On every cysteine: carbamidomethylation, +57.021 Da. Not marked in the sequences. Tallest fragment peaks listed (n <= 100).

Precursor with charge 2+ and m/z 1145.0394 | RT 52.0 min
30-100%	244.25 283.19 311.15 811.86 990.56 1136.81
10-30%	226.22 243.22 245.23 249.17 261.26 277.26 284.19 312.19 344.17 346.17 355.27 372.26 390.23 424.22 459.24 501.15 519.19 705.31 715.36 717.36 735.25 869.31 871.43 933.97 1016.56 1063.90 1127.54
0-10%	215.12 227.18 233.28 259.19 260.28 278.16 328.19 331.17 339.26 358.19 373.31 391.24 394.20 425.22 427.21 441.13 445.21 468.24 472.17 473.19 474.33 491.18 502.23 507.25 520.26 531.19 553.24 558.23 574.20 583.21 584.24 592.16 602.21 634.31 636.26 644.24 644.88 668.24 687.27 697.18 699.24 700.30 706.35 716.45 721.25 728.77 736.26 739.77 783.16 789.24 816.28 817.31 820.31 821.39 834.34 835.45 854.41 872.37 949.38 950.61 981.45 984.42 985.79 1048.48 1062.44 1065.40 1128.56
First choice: YFLEDGSWFCLRPSGTEPK
ID confidence: very strong, 99%
Also possible: none close
Modified residues: only the fixed ones | Monoisotopic mass: 2288.0572 Da | Share of listed intensity explained: 35% | Bond coverage: 8 of 18 | Protein match: Phosphoglucomutase (pgcA, P18159) | Location: 524-542 | Precursor neutral mass: 2288.064 Da
Peak identities:
ion	m/z
y2	244.25
b2	311.15
a2	283.19
y14 2+	811.86
y7	715.36
y2-H2O	226.22
y10-NH3 or b9-H2O	1127.54
b3	424.22
y8	871.43
y3-H2O	355.27
y7 13C	716.45
y8 13C	872.37
y8-NH3	854.41
b5	668.24
y5	531.19
b4	553.24
b3 13C	425.22

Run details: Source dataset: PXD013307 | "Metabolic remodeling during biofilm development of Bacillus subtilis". Taxonomy: Bacillus subtilis subsp. subtilis NCIB 3610 = ATCC 6051 = DSM 10. Sample details: strain: NCIB 3610; material: pellicle biofilm cells; time: 28 h. Peptides were produced with trypsin as the protease. Fragmentation used: HCD. Expect fragment mass errors of up to 0.5 m/z.